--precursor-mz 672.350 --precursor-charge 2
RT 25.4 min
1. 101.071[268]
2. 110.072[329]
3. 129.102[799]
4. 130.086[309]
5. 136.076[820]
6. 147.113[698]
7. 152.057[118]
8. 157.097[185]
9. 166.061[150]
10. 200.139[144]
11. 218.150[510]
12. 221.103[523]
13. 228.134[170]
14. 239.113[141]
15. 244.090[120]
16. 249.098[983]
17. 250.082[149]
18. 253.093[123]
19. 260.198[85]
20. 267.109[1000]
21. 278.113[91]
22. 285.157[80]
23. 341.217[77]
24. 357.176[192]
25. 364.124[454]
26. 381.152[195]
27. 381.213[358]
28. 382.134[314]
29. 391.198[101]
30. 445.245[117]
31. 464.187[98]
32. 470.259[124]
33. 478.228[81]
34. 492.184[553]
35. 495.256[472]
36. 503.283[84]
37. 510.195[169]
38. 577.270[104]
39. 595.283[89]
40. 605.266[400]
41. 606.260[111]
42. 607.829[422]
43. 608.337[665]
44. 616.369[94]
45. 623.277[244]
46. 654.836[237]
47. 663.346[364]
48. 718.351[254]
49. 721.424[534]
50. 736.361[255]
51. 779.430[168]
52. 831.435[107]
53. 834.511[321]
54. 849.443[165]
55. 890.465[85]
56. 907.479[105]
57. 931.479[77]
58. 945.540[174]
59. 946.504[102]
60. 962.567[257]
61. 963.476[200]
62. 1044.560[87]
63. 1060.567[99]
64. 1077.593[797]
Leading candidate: EHDQLLLNYAK [99%]
PTMs: none | Molecular formula: C60H94N16O19 | Theoretical neutral mass: 1342.6881 Da | Intensity explained: 83% | Bonds covered: 10 of 10 | Protein match: Lamin-B1 (LMNB1, P20700) | Observed mass: 1342.685 Da
Labelled peaks:
  101.071 immonium Q
  110.072 immonium H
  129.102 y1-H2O
  130.086 y1-NH3
  136.076 immonium Y
  147.113 y1
  200.139 y2-H2O
  218.150 y2
  228.134 int. LN
  239.113 a2
  249.098 b2-H2O
  253.093 int. HD
  267.109 b2
  278.113 int. NY
  341.217 int. LLN
  357.176 int. DQL
  364.124 b3-H2O
  381.152 int. HDQ
  381.213 y3
  382.134 b3
  391.198 int. LNY
  470.259 int. DQLL
  478.228 y4-NH3
  492.184 b4-H2O
  495.256 y4
  510.195 b4
  595.283 a5
  605.266 b5-H2O
  607.829 y10++
  608.337 y5
  623.277 b5
  663.346 parent-H2O++
  718.351 b6-H2O
  721.424 y6
  736.361 b6
  831.435 b7-H2O
  834.511 y7
  849.443 b7
  945.540 y8-NH3
  962.567 y8
  1060.567 y9-NH3
  1077.593 y9

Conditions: Sample source (organism): Homo sapiens. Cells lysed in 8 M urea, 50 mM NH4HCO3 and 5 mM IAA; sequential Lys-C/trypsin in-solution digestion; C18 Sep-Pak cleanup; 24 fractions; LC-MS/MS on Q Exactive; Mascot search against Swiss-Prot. Sample conditions: run type: fraction series; strain: Hep3B; material: cells; health: hepatocellular carcinoma; method: Q Exactive, data-dependent LC-MS/MS; fraction: fraction 2. Peptide fragmentation: HCD.